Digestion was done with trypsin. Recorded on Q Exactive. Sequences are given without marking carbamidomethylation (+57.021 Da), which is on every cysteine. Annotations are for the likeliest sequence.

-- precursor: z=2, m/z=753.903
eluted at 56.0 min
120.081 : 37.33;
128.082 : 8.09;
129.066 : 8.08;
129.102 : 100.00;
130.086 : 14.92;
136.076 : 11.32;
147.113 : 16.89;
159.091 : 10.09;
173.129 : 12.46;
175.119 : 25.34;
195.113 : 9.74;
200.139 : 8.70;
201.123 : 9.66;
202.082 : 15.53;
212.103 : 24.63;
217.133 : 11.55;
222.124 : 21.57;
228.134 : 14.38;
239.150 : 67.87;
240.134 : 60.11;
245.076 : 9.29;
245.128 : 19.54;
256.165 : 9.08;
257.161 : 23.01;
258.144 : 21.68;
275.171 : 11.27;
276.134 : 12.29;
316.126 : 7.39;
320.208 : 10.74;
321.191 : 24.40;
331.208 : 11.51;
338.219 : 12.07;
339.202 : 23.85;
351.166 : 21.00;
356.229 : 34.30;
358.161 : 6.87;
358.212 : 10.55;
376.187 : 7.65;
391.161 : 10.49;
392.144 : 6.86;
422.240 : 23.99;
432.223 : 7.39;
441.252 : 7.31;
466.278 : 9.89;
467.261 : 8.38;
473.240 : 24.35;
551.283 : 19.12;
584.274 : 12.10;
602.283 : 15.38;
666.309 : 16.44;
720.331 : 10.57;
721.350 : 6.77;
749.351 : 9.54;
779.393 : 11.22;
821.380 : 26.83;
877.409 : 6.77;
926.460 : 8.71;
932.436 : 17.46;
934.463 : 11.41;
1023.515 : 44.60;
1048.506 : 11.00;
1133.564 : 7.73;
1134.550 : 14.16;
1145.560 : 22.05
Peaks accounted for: 147.113: y(1) | 275.171: y(2) | 422.240: y(3) | 551.283: y(4) | 666.309: y(5) | 779.393: y(6) | 926.460: y(7) | 1023.515: y(8) | 257.161: b(2) | 356.229: b(3) | 129.102: y(1)-H2O | 130.086: y(1)-NH3 | 258.144: y(2)-NH3 | 1133.564: y(9)-H2O | 1134.550: y(9)-NH3 | 239.150: b(2)-H2O | 240.134: b(2)-NH3 | 338.219: b(3)-H2O | 339.202: b(3)-NH3 | 466.278: b(4)-H2O | 467.261: b(4)-NH3 | 200.139: internal VQ-CO | 217.133: internal PF-CO | 228.134: internal VQ | 245.076: internal DE | 245.128: internal PF | 276.134: internal FQ | 358.161: internal LDE | 358.212: internal PFL | 376.187: internal FLD | 392.144: internal DEF | 473.240: internal PFLD | 602.283: internal PFLDE | 749.351: internal PFLDEF | 120.081: Imm-F
Match: QKVQPFLDEFQK [very high]
Matched intensity: 66%
Order taken from the database: Q1-K2